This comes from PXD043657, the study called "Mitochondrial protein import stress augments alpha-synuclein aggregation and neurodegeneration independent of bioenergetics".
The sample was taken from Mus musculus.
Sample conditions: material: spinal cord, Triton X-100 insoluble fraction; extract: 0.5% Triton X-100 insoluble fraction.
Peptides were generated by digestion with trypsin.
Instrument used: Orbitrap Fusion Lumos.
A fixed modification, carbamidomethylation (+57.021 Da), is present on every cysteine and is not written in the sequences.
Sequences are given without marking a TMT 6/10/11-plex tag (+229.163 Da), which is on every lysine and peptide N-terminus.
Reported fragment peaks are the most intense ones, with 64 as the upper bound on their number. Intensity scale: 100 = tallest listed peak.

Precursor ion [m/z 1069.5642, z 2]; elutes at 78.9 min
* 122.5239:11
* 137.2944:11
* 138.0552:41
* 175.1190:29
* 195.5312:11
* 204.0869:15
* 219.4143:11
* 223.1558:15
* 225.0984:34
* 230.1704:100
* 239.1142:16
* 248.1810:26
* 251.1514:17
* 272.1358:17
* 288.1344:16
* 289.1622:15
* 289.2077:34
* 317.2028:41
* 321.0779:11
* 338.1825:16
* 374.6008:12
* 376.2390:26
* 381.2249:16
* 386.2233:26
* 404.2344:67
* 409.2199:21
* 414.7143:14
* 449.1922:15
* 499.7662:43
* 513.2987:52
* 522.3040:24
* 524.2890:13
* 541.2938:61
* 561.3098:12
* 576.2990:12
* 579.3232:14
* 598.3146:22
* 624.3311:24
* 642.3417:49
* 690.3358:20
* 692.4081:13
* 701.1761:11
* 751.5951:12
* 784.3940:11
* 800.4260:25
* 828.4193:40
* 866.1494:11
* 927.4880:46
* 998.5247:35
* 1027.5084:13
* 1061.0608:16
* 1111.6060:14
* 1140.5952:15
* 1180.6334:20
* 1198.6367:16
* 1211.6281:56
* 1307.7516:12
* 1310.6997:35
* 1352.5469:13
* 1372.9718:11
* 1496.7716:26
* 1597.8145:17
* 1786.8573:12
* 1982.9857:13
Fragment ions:
175.1190 y1
223.1558 int. HI-CO
225.0984 int. SH
230.1704 tag ion
239.1142 int. HT
251.1514 int. HI
272.1358 y2-NH3
288.1344 int. TW
289.1622 y2
289.2077 a1
317.2028 b1
338.1825 int. LSH
376.2390 a2
386.2233 b2-H2O
404.2344 b2
409.2199 int. ALSH
449.1922 y3
513.2987 a3
541.2938 b3
624.3311 b4-H2O
642.3417 b4
690.3358 y6
800.4260 a5
828.4193 b5
927.4880 b6
998.5247 b7
1027.5084 y9
1111.6060 b8
1140.5952 y10
1180.6334 b9-H2O
1198.6367 b9
1211.6281 y11
1310.6997 y12
1496.7716 y13
1597.8145 y14
Proposed sequence: SSHTWVALSHIAGLCNR, very strong
PTMs: only the fixed ones
Calculated mass: 2137.1054 Da
Intensity explained: 70%
Bond coverage: 13 of 16
Source protein: Sodium/potassium-transporting ATPase subunit alpha-3 (Atp1a3, Q6PIC6)
Protein positions: 404-420
Species: Mus musculus
Precursor neutral mass: 2137.114 Da